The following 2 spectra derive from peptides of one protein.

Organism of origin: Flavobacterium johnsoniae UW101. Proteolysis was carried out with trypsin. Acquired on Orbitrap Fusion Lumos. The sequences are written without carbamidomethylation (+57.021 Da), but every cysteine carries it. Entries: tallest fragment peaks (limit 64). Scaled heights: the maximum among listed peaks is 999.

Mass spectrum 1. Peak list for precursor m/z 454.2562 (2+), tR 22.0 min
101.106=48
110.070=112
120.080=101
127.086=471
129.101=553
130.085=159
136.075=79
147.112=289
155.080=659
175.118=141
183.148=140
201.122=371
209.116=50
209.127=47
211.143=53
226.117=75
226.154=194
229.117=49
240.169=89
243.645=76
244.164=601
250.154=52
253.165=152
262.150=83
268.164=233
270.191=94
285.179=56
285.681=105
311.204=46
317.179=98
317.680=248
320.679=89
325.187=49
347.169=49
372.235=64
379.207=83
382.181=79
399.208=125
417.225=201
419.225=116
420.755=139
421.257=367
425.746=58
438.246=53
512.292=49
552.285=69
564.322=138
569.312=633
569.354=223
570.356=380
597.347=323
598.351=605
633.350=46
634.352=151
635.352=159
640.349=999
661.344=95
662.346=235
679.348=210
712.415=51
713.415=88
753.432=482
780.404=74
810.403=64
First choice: GPLAGLHSR (prob. 99%)
Assignments: 110.070 imm(H) | 127.086 a(2) | 155.080 b(2) | 175.118 y(1) | 240.169 a(3) | 250.154 b(3)-H2O | 262.150 y(2) | 268.164 b(3) | 320.679 y(6)++ | 379.207 internal AGLH | 382.181 y(3)-NH3 | 399.208 y(3) | 425.746 y(8)++ | 512.292 y(4) | 552.285 y(5)-NH3 | 569.312 y(5) | 640.349 y(6) | 753.432 y(7)

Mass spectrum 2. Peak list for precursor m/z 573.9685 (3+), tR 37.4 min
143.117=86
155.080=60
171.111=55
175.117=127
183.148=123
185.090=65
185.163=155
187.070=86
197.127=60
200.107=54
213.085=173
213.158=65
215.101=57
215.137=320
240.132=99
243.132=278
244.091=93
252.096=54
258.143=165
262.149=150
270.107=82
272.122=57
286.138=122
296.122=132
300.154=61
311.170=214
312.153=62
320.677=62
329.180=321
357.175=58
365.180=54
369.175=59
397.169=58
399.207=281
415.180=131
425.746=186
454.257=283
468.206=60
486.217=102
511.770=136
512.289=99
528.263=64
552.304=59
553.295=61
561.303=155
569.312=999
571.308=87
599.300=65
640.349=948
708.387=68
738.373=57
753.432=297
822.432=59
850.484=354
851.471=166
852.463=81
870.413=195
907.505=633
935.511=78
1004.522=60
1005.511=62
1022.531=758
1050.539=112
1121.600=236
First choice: AN[Deamidated]GLEIVDGPLAGLHSR (prob. 98%)
Assignments: 143.117 internal GL-CO | 155.080 internal GP | 171.111 internal GL | 175.117 y(1) | 185.163 internal IV-CO | 187.070 b(2) | 200.107 y(3)++ | 213.158 internal IV | 215.101 internal VD | 215.137 internal LE-CO | 243.132 internal LE | 244.091 b(3) | 262.149 y(2) | 270.107 internal DGP | 272.122 internal VDG | 286.138 internal N[Deamidated]GL | 300.154 internal GLE | 320.677 y(6)++ | 329.180 a(4) | 357.175 b(4) | 369.175 internal VDGP | 399.207 y(3) | 415.180 internal N[Deamidated]GLE | 425.746 y(8)++ | 454.257 y(9)++ | 468.206 b(5)-H2O | 486.217 b(5) | 511.770 y(10)++ | 512.289 y(4) | 552.304 y(11)-H2O++ | 561.303 y(11)++ | 569.312 y(5) | 571.308 a(6) | 599.300 b(6) | 640.349 y(6) | 753.432 y(7) | 850.484 y(8) | 870.413 b(9) | 907.505 y(9) | 1004.522 y(10)-H2O | 1005.511 y(10)-NH3 | 1022.531 y(10) | 1121.600 y(11)

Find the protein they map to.
Thiol peroxidase (tpx, A5FI25).

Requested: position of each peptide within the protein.
ANGLEIVDGPLAGLHSR (116-132), GPLAGLHSR (124-132).

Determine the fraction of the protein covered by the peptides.
Coverage by residue: 17 of 165 (10%).